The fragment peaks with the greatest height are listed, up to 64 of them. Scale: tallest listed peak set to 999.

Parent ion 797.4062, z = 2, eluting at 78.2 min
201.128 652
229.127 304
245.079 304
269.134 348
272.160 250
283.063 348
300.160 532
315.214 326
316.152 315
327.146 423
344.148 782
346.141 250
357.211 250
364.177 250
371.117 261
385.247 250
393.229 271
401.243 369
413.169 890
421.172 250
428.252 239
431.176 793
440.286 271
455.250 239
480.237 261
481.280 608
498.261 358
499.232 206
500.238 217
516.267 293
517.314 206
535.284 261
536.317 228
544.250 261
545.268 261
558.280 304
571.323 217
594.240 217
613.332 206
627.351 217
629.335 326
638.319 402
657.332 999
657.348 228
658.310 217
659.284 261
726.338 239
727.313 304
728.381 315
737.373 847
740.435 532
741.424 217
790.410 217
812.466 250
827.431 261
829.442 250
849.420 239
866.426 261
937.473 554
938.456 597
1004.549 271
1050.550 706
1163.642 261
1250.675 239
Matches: {"DLDSIIAEVKAQYE": "secure, 99%"}
Precursor error: +2.8 ppm
Backbone bonds with an ion: 7 of 13
Neutral mass: 1592.798 Da
Residues whose order the peaks leave open: D1-D3, K10-E14
Fragment assignments: 638.319: y5+ | 737.373: y6+ | 866.426: y7+ | 937.473: y8+ | 1050.550: y9+ | 1163.642: y10+ | 1250.675: y11+ | 344.148: b3+ | 431.176: b4+ | 657.348: b6+ | 728.381: b7+ | 421.172: y3-H2O+ | 413.169: b4-H2O+ | 316.152: a3+ | 385.247: internal SIIA | 428.252: internal AEVK

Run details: The sample: organism: adeno-associated virus (recombinant vector); material: purified recombinant AAV vector preparation. Proteins were proteolysed with Asp-N. Measurements were performed with timsTOF fleX MALDI-2 as the instrument.